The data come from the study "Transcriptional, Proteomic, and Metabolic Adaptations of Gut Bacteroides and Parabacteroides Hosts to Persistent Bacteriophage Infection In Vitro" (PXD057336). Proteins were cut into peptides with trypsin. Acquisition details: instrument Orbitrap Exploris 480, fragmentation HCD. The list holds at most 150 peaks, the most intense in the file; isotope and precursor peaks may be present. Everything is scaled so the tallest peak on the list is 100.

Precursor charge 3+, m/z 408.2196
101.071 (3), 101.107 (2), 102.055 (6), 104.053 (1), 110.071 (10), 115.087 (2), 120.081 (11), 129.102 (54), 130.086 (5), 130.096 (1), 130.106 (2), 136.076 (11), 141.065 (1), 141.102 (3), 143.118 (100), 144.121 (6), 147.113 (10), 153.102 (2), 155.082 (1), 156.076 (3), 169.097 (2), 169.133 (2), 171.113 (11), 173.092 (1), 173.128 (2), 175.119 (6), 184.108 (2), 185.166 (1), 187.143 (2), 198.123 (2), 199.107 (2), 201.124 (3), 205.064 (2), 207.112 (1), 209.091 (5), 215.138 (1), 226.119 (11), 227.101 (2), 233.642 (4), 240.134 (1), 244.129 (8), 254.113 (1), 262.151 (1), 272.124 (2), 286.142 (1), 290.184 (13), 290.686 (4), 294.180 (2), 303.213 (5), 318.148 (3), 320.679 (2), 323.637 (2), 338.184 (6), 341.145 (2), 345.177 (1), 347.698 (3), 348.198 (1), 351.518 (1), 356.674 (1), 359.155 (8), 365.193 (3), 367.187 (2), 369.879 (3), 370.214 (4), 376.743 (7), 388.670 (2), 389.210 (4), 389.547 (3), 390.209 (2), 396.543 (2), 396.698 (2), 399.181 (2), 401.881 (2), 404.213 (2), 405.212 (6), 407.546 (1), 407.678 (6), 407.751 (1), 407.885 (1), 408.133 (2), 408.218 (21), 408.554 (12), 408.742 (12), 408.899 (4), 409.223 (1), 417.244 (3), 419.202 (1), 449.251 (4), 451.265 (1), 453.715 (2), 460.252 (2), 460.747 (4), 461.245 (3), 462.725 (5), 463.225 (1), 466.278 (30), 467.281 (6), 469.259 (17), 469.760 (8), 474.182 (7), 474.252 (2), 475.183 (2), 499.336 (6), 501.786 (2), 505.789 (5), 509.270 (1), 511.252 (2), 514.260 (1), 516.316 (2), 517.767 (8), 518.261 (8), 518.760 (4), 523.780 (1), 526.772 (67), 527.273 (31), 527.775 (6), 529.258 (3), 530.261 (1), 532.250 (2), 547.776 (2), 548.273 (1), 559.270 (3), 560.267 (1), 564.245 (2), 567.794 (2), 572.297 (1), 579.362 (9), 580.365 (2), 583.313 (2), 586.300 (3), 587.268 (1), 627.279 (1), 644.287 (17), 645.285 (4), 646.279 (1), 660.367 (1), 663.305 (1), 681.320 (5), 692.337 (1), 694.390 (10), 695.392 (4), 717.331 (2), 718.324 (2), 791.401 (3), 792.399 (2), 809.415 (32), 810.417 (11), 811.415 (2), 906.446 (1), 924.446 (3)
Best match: GIDKDDIYRK
Est. probability: 0.99
Calculated mass: 1221.6354 Da | Mass error: +1.3 ppm | Explained intensity: 71% | Bond coverage: 9 of 9 | Measured neutral mass: 1221.637 Da | Order taken from the database: none
Assigned peaks:
101.107	immonium K
129.102	y1-H2O
130.086	y1-NH3
130.106	y1-H2O M+1
136.076	immonium Y
143.118	a2
144.121	a2 M+1
147.113	y1
153.102	b2-H2O
171.113	b2
199.107	b4-NH3²⁺
233.642	y3²⁺
244.129	int(DK)
286.142	b3
290.184	y4²⁺
290.686	y4²⁺ M+1
303.213	y2
347.698	y5²⁺
348.198	y5²⁺ M+1
351.518	y8³⁺
359.155	int(DKD)
389.210	y9³⁺
389.547	y9³⁺ M+1
396.698	y6-NH3²⁺
405.212	y6²⁺
408.218	parent³⁺
408.554	parent³⁺ M+1
449.251	y3-NH3
460.252	y7-H2O²⁺
460.747	y7-NH3²⁺
461.245	y7-NH3²⁺ M+1
466.278	y3
467.281	y3 M+1
469.259	y7²⁺
469.760	y7²⁺ M+1
474.182	int(DKDD)
475.183	int(DKDD) M+1
511.252	b5-H2O
517.767	y8-H2O²⁺
518.261	y8-NH3²⁺
518.760	y8-NH3²⁺ M+1
526.772	y8²⁺
527.273	y8²⁺ M+1
527.775	y8²⁺ M+2
529.258	b5
530.261	b5 M+1
579.362	y4
580.365	y4 M+1
583.313	y9²⁺
644.287	b6
645.285	b6 M+1
694.390	y5
695.392	y5 M+1
791.401	y6-H2O
792.399	y6-H2O M+1
809.415	y6
810.417	y6 M+1
811.415	y6 M+2